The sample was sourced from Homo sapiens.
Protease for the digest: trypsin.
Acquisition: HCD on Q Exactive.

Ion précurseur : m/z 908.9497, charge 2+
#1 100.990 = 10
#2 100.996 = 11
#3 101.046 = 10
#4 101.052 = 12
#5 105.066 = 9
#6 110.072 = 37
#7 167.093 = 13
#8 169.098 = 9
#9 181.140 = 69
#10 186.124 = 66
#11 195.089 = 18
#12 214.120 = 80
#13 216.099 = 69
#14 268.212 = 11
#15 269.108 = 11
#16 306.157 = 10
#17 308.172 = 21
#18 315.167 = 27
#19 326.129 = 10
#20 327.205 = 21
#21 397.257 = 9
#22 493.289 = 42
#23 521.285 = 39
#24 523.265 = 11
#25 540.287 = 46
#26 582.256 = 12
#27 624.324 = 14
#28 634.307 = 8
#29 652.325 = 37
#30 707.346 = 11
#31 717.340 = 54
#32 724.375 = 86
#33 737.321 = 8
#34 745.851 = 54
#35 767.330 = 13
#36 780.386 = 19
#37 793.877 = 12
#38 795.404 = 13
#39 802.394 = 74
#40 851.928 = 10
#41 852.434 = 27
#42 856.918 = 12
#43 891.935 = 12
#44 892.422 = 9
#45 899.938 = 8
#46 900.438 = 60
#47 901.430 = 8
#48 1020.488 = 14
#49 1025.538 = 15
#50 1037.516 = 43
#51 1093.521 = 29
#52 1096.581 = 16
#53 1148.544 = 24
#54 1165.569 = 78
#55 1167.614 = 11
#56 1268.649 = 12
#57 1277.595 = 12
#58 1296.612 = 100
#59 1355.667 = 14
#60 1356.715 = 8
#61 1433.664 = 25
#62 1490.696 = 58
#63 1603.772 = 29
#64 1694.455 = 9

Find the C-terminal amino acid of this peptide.
R, arginine.

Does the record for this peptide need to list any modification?
Yes, the peptide has a heavy SILAC label on R17.

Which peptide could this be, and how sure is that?
NVLGHMQQGGAPSPFDR(+6.02), probability 99%

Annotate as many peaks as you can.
[(110.07, "imm(H)"), (167.09, "internal-GH-CO"), (169.10, "internal-AP"), (181.14, "y1"), (186.12, "a2"), (195.09, "internal-GH"), (214.12, "b2"), (269.11, "internal-HM"), (308.17, "internal-LGH"), (326.13, "internal-GHM"), (327.21, "b3"), (493.29, "a5"), (521.29, "b5"), (523.27, "y4-NH3"), (540.29, "y4"), (652.33, "b6"), (707.35, "y6-NH3"), (717.34, "y13^2"), (724.38, "y6"), (745.85, "y14^2"), (780.39, "b7"), (793.88, "y15-NH3^2"), (795.40, "y7"), (802.39, "y15^2"), (851.93, "y16^2"), (852.43, "y8"), (892.42, "y9-NH3"), (899.94, "parent-H2O^2"), (900.44, "parent-NH3^2"), (1020.49, "y10-NH3"), (1037.52, "y10"), (1093.52, "b11"), (1148.54, "y11-NH3"), (1165.57, "y11"), (1296.61, "y12"), (1433.66, "y13"), (1490.70, "y14"), (1603.77, "y15")]

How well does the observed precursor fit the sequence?
theoretical_mz=908.9464; error=+3.7 ppm.